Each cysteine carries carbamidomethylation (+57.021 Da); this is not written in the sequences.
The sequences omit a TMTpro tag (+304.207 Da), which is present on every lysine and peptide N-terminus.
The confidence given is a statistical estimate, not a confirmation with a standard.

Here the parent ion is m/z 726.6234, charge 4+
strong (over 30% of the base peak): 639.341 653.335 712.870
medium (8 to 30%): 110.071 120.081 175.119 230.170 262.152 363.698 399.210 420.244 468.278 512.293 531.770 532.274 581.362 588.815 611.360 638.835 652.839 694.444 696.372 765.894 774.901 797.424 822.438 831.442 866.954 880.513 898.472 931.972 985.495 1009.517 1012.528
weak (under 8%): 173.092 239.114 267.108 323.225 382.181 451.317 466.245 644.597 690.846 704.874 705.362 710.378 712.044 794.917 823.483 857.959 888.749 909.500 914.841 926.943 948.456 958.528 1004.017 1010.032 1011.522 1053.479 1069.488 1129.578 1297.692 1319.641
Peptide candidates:
#1 YLLEGTAETHELAEGSTADVLHSR: 99%
PTMs: only the fixed ones | Molecular formula: C119[13C]7H200N32[15N]2O44 | Monoisotopic mass: 2902.4633 Da | Precursor error: +0.4 ppm | Explained intensity: 38% | Backbone bonds with an ion: 18 of 23 | Measured neutral mass: 2902.464 Da | Residues whose order the peaks leave open: T6-H10, E14-G15
Peak labels:
mz,ion
110.071,Imm-H
175.119,y1
262.152,y2
363.698,y6²⁺
382.181,y3-NH3
399.210,y3
468.278,b1
512.293,y4
581.362,b2
611.360,y5
694.444,b3
710.378,b10²⁺
765.894,b11-H2O²⁺
774.901,b11²⁺
797.424,y7
822.438,b12-H2O²⁺
823.483,b4
831.442,b12²⁺
857.959,b13-H2O²⁺
866.954,b13²⁺
880.513,b5
898.472,y8
985.495,y9

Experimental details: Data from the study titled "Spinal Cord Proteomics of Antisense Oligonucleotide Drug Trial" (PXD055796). The biological material was derived from Homo sapiens. Recorded for this sample: run type: fraction series; material: spinal cord tissue; extract: high-pH reversed-phase peptide fraction; fraction: 57. The protease here was trypsin. The measurements used Orbitrap Astral as the mass spectrometer and HCD for fragmentation.